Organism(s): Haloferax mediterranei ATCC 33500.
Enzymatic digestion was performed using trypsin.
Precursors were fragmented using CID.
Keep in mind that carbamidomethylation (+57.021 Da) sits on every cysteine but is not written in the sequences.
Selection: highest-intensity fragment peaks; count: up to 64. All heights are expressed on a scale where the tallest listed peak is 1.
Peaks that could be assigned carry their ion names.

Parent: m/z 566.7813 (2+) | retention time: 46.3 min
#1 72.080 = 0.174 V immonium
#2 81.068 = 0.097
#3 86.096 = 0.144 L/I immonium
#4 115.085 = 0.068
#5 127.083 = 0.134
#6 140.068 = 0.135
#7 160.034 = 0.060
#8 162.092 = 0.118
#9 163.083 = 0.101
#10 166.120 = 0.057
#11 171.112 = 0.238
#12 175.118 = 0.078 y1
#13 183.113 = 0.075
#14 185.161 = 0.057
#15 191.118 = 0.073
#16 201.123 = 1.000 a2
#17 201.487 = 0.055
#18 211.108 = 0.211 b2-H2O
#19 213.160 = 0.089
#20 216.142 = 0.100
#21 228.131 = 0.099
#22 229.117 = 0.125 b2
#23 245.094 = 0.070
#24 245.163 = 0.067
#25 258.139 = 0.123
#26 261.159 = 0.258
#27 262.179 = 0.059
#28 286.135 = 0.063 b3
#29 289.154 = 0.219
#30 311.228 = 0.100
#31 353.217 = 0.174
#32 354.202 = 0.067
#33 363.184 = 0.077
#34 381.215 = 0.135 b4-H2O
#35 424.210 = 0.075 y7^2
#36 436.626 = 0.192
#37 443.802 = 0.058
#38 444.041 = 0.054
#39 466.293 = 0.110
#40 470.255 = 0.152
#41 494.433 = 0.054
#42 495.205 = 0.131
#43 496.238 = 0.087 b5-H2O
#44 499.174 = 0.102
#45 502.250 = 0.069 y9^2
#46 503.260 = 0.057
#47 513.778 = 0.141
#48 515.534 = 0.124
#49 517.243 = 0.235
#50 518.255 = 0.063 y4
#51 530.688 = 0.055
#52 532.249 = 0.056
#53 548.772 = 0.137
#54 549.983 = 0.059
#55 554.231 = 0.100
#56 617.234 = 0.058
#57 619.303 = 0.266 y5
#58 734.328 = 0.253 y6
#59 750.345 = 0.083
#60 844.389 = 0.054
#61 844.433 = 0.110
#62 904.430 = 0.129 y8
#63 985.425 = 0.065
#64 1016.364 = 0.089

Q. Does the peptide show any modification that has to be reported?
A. None to report.

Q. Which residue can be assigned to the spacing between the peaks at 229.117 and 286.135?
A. With a residue mass of 57.021, glycine (G) matches the gap of 57.018.

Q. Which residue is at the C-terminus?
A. It is arginine (R).

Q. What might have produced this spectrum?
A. EVGLDTDDLR
Posterior probability: 99%
Close rivals: -